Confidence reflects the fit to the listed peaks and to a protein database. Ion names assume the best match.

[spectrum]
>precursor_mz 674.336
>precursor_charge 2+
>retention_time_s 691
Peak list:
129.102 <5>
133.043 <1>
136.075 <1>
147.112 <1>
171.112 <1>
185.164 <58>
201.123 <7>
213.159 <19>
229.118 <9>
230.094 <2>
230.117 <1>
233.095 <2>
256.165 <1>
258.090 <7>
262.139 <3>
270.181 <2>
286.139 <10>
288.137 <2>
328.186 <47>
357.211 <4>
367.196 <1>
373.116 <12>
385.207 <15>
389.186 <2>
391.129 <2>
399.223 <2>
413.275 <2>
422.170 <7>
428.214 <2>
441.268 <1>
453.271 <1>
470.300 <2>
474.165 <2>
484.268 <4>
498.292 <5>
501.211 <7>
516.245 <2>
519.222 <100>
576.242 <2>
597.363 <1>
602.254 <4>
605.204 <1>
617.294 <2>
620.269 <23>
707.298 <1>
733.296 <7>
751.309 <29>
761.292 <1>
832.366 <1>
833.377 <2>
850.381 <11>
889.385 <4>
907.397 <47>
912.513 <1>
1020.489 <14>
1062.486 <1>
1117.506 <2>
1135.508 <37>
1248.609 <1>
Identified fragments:
m/z 147.112: y1+ +K
m/z 262.139: y2+ +D
m/z 422.170: y3+ +C(+57.02)
m/z 519.222: y4+ +P
m/z 620.269: y5+ +T
m/z 751.309: y6+ +M
m/z 850.381: y7+ +V
m/z 907.397: y8+ +G
m/z 1020.489: y9+ +L
m/z 1135.508: y10+ +D
m/z 213.159: b2+ +VI
m/z 328.186: b3+ +D
m/z 441.268: b4+ +L
m/z 498.292: b5+ +G
m/z 597.363: b6+ +V
m/z 129.102: y1-H2O+
m/z 501.211: y4-H2O+
m/z 602.254: y5-H2O+
m/z 733.296: y6-H2O+
m/z 832.366: y7-H2O+
m/z 889.385: y8-H2O+
m/z 1117.506: y10-H2O+
m/z 185.164: a2+
m/z 413.275: a4+
m/z 171.112: int LG
m/z 201.123: int ID-CO
m/z 229.118: int ID
m/z 230.094: int PC(+57.02)-CO
m/z 233.095: int MT
m/z 258.090: int PC(+57.02)
m/z 270.181: int LGV
m/z 286.139: int DLG
m/z 288.137: int GVM
m/z 373.116: int PC(+57.02)D
m/z 385.207: int DLGV
m/z 389.186: int GVMT
m/z 399.223: int IDLG
m/z 474.165: int TPC(+57.02)D
m/z 133.043: Imm-C(cam)
Peptide matches:
* VIDLGVMTPC(+57.02)DK (confidence 99%)
Molecular formula: C57H98N14O19S2 | Explained intensity: 94% | Bond coverage: 10 of 11 | Observed mass: 1346.657 Da

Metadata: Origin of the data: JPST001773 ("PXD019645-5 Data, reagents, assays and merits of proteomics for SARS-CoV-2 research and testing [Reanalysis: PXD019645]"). Digestion: trypsin. The data come from Orbitrap Fusion Lumos.